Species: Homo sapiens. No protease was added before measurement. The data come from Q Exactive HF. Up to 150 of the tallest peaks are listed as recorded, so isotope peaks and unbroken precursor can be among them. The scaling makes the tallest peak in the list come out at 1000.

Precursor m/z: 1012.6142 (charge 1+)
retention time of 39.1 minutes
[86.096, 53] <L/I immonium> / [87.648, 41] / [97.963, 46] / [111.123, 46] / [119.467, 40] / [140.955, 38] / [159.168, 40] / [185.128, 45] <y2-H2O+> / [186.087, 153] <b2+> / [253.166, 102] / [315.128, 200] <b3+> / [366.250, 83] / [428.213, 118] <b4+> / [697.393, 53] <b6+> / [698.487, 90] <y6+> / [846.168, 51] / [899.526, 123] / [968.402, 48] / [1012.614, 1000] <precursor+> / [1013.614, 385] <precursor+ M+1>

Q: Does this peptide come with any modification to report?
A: No, none to report.

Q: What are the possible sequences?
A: GQELLRIAL (prob. 98%)

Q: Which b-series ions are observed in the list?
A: b2, b3, b4 and b6.

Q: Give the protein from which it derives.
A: Alpha-ketoglutarate-dependent dioxygenase alkB homolog 4 (ALKBH4, Q9NXW9), residues 287 to 295.

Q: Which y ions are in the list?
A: y6.

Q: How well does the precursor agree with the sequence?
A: Referenced to the computed m/z of 1012.6150, the error is -0.7 ppm.